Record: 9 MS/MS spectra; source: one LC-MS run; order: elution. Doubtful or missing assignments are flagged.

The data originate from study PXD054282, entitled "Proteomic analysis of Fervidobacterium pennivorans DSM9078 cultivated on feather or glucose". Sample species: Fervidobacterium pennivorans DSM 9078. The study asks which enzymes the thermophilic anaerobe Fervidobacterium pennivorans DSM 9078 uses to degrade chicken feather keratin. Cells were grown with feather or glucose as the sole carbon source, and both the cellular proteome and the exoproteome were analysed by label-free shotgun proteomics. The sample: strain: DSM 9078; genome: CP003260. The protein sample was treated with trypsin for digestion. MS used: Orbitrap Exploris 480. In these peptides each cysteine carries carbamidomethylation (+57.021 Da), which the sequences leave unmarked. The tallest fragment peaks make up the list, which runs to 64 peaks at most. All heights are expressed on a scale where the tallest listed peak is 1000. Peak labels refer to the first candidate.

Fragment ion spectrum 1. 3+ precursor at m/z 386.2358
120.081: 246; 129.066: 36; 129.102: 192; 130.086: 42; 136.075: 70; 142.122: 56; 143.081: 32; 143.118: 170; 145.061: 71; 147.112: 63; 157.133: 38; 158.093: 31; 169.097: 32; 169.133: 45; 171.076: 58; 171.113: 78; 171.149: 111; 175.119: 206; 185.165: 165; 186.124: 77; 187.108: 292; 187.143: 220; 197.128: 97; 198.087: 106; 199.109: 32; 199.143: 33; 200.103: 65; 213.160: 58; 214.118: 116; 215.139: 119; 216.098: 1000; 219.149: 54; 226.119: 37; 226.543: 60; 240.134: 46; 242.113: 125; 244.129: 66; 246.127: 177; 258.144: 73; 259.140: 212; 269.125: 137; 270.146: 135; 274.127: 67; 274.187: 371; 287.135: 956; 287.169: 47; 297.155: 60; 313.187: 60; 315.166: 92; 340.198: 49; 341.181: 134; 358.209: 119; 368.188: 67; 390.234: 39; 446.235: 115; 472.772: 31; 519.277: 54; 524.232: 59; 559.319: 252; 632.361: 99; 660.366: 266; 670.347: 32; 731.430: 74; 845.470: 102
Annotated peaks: 187.108 y3-17^2+, 129.102 y1-18, 185.165 a2, 845.470 y7, 632.361 y5, 731.430 y6, 244.129 y2-18, 147.112 y1, 213.160 b2, 519.277 y4, 130.086 y1-17, 390.234 y3, 472.772 y8^2+
Best hit: IVVNVLEKDK - 90%
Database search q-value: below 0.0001
Order not shown by the fragments: I1-V2, K8-D9

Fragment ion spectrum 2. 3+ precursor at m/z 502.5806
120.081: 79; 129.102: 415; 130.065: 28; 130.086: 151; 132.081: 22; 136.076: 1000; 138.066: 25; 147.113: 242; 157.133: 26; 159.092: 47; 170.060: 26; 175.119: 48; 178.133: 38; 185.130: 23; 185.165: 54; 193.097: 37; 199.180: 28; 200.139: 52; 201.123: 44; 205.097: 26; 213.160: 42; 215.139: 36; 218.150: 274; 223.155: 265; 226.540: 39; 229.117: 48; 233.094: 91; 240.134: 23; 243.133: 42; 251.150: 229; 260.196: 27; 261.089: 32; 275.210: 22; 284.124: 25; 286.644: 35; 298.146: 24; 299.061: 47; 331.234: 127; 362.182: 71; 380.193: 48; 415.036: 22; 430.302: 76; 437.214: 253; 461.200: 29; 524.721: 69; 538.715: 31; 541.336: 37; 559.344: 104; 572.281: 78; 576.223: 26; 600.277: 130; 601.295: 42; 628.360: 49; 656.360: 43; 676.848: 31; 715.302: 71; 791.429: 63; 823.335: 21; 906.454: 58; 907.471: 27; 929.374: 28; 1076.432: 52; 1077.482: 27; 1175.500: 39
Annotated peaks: 136.076 imm Y, 129.102 y1-18, 218.150 y2, 223.155 a2, 437.214 b4, 147.113 y1, 251.150 b2, 130.086 y1-17, 600.277 b5, 331.234 y3, 559.344 y5, 233.094 int. YS[Dehydrated], 572.281 a5, 430.302 y4, 715.302 b6, 362.182 b3-18, 791.429 y7, 906.454 y8, 185.165 int. VI-28, 200.139 y2-18, 1076.432 b9, 628.360 y6, 229.117 int. EV, 380.193 b3, 201.123 y2-17, 243.133 int. IE, 213.160 int. VI, 1175.500 b10, 541.336 y5-18, 215.139 int. IE-28, 538.715 b9^2+, 461.200 int. YS[Dehydrated]EV, 929.374 b8-18, 205.097 int. YS[Dehydrated]-28, 157.133 int. IA-28, 185.130 int. IA
Best hit: HIEGYDYS[Dehydrated]EVIAK - 90%
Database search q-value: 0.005
Order not shown by the fragments: H1-I2

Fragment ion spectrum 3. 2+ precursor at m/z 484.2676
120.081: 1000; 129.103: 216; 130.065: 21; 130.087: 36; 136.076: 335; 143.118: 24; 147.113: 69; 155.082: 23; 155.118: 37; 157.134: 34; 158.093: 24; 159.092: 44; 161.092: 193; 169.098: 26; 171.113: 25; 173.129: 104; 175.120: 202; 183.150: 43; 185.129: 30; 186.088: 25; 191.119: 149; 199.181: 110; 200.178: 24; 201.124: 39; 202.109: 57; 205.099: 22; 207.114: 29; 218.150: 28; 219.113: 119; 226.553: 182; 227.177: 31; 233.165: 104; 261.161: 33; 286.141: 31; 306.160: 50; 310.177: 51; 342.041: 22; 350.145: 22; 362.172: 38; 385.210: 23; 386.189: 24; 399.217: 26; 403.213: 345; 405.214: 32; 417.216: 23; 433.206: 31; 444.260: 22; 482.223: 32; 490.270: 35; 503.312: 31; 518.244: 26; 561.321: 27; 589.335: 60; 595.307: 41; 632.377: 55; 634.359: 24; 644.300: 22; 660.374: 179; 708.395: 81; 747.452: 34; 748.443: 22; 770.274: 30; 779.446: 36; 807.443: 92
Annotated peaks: 120.081 imm F, 161.092 y2, 660.374 b6, 807.443 b7, 589.335 b5, 632.377 a6, 362.172 int. VFD, 779.446 a7, 490.270 b4, 286.141 int. DVA, 200.178 a2
Best hit: KVFDVAFAA - 50%; or another sequence or form - 50%

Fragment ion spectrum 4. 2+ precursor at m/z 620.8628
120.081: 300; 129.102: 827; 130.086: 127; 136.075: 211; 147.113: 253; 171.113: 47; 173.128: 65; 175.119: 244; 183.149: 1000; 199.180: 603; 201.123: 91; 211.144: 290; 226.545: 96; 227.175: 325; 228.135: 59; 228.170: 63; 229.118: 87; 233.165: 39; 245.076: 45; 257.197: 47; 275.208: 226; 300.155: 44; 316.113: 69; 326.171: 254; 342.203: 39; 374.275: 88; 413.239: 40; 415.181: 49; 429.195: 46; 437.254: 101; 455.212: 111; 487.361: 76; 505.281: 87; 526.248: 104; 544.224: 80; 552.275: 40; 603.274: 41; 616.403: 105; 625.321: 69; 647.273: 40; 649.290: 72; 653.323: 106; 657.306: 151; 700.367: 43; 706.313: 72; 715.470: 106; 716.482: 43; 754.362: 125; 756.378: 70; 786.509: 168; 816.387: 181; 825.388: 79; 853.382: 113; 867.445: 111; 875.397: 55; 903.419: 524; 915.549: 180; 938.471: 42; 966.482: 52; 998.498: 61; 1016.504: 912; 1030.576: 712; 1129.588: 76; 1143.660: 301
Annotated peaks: 183.149 a2, 129.102 y1-18, 1030.576 y9, 1143.660 y10, 211.144 b2, 326.171 b3, 147.113 y1, 275.208 y2, 915.549 y8, 786.509 y7, 130.086 y1-17, 754.362 b7, 867.445 b8, 455.212 b4, 715.470 y6, 616.403 y5, 526.248 b5, 201.123 int. LD-28, 374.275 y3, 229.118 int. LD, 487.361 y4, 316.113 int. DEA, 625.321 b6, 228.170 int. VK, 415.181 int. DEAV, 171.113 int. AV, 257.197 y2-18, 429.195 int. LDEA, 245.076 int. DE, 300.155 int. EAV, 413.239 int. AVEL, 342.203 int. VEL
Best hit: PLDEAVELVKK - 99%
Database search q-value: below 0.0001
Order not shown by the fragments: none

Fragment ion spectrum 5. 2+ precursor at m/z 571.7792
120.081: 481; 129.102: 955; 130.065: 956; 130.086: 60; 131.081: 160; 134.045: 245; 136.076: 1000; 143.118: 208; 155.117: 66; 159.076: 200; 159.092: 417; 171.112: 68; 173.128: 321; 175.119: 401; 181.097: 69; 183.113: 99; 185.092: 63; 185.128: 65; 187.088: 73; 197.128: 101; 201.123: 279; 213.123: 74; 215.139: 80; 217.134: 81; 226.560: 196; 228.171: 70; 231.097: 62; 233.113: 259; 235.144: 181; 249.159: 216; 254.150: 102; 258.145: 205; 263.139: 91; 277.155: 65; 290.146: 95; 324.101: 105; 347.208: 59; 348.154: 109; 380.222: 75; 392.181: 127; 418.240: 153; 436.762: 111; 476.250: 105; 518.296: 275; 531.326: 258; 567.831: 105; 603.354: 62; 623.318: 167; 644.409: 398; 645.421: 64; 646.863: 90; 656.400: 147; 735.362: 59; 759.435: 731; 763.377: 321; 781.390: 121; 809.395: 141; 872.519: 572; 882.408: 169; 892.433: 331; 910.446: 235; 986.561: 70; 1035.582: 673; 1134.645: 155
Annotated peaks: 120.081 imm F, 159.092 imm W, 892.433 b7-18, 233.113 y2, 134.045 y1, 910.446 b7, 623.318 b5, 809.395 b6, 476.250 b4, 347.208 b3
Best hit: KFAEFWTVD - 90%
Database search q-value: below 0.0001
Order not shown by the fragments: K1-A3

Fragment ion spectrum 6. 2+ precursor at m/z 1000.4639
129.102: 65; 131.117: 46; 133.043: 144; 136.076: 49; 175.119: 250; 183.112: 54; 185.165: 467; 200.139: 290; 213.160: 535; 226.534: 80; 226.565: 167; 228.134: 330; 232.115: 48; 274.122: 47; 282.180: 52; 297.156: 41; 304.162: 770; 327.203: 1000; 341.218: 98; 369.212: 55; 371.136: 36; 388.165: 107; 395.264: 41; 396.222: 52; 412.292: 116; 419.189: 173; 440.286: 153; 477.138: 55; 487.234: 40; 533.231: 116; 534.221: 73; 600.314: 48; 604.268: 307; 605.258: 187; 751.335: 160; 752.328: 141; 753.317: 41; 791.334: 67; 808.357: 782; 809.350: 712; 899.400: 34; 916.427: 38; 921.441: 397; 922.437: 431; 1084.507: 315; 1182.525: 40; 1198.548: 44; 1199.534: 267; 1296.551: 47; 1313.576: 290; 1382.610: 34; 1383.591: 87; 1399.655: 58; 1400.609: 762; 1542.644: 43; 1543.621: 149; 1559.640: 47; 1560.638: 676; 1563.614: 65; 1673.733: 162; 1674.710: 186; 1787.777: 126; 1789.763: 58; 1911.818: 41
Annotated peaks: 327.203 b3, 808.357 y7, 304.162 y2, 1400.609 y12, 1560.638 y13, 213.160 b2, 185.165 a2, 922.437 y8 13C, 921.441 y8, 228.134 int. LN, 1084.507 y9, 604.268 y5, 1313.576 y11, 200.139 int. LN-28, 1199.534 y10, 175.119 y1, 419.189 y3, 1673.733 y14, 751.335 y6, 440.286 b4, 1543.621 y13-17, 133.043 imm C(cam), 1787.777 y15, 412.292 a4, 533.231 y4, 388.165 int. NLC, 341.218 int. LNL, 1383.591 y12-17, 791.334 y7-17, 477.138 int. CSNN[Deamidated], 136.076 imm Y, 600.314 b5, 274.122 int. LC, 1296.551 y11-17, 916.427 b8, 899.400 b8-17
Best hit: VLNLCSNN[Deamidated]YLGFANDER - 90%; or VLNLCSN[Deamidated]NYLGFANDER - 5%
Too few site-determining ions to place the modification firmly.
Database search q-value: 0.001
Order not shown by the fragments: V1-L2

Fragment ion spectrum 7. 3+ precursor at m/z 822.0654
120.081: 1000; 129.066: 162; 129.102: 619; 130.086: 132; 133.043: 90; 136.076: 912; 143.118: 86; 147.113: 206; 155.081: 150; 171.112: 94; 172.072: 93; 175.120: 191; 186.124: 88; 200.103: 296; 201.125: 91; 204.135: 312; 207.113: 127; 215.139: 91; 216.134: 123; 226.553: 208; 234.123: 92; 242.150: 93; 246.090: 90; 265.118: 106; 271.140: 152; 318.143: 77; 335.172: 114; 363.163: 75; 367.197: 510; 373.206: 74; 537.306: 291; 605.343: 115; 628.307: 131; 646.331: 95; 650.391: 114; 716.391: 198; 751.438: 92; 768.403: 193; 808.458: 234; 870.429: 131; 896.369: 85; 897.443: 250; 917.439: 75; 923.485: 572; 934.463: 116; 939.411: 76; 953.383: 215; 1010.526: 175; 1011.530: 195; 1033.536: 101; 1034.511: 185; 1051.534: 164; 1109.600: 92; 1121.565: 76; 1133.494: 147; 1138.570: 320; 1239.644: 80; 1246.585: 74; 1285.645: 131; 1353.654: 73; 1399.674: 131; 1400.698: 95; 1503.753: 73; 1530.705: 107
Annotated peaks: 120.081 imm F, 136.076 imm Y, 129.102 y1-18, 923.485 y9, 367.197 y3, 1138.570 y11, 204.135 y2, 200.103 b3, 537.306 y5, 808.458 y8, 147.113 y1, 1034.511 y10-17, 1051.534 y10, 129.066 b2, 271.140 int. VGN, 130.086 y1-17, 1399.674 y13, 1285.645 y12, 934.463 b10, 650.391 y6, 335.172 a4, 1530.705 y14, 265.118 int. YT, 1033.536 y10-18, 171.112 int. LG, 172.072 int. GN, 751.438 y7, 215.139 int. TL, 201.125 int. TV, 246.090 int. MN, 186.124 y2-18, 143.118 int. LG-28, 363.163 b4, 917.439 b10-17
Best hit: GAAYTTVGNVMNFSQN[Deamidated]GTLGIYGK - 99%
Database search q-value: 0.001
Order not shown by the fragments: G1-A2, T5-V10, G20-I21

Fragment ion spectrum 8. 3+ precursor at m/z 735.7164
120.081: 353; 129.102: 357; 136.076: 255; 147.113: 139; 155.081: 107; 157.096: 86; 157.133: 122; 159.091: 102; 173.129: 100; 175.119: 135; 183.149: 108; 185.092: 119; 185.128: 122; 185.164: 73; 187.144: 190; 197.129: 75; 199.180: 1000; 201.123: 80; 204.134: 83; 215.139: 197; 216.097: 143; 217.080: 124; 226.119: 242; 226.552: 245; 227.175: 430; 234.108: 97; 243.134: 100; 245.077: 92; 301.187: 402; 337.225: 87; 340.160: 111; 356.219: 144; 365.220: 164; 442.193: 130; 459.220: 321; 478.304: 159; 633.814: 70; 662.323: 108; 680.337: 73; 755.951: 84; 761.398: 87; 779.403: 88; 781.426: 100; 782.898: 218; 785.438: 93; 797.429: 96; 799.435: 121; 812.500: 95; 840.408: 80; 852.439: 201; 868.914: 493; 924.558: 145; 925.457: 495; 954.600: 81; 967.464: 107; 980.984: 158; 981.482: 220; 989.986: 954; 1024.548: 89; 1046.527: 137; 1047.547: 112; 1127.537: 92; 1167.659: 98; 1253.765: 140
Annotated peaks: 199.180 a2, 989.986 y17^2+, 925.457 y16^2+, 868.914 y15^2+, 227.175 b2, 120.081 imm F, 981.482 y17-17^2+, 782.898 y13^2+, 852.439 y7, 215.139 int. IE-28, 980.984 y17-18^2+, 356.219 b3, 1046.527 y18^2+, 175.119 y1, 967.464 y8, 173.129 int. LS-28, 243.134 int. IE, 201.123 int. LS, 840.408 y14^2+
Best hit: LIEIGDNVRIDDFCILSGR - 99%
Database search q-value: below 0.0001
Order not shown by the fragments: N7-D11, F13-G18

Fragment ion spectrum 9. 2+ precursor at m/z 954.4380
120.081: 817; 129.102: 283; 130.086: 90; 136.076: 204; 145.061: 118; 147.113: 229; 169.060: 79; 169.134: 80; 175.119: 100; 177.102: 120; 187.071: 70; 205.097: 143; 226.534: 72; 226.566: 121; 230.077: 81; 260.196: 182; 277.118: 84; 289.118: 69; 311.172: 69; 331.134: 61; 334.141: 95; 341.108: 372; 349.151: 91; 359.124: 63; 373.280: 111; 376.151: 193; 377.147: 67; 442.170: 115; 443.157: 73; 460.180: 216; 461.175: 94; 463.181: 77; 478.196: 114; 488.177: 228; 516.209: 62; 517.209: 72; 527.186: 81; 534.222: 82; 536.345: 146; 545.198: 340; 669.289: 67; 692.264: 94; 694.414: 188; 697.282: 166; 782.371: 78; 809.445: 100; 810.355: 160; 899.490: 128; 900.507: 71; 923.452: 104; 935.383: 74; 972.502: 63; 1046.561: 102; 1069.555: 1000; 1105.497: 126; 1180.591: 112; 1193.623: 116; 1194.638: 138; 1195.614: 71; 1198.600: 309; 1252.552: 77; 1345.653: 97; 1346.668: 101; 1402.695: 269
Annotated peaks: 1069.555 y9, 120.081 imm F, 341.108 b4-18, 545.198 b6-18, 1198.600 y10, 129.102 y1-18, 1402.695 y12, 147.113 y1, 488.177 b5-18, 136.076 imm Y, 376.151 int. PYD, 694.414 y6, 260.196 y2, 697.282 int. PYDSAY, 536.345 y4, 205.097 int. GF, 177.102 int. GF-28, 1180.591 y10-18, 373.280 y3, 1346.668 y11 13C, 809.445 y7, 1345.653 y11, 334.141 int. GFE, 692.264 b7-18, 130.086 y1-17, 277.118 int. FE, 534.222 int. PYDSA, 230.077 int. GN[Deamidated]G, 169.060 b2-18, 463.181 int. PYDS, 187.071 b2, 377.147 int. GN[Deamidated]GF, 972.502 y8, 359.124 b4
Best hit: EGN[Deamidated]GFGFEPYDSAYLLK - 98%
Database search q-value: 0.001
Order not shown by the fragments: E1-G2, N3-G4, S12-A13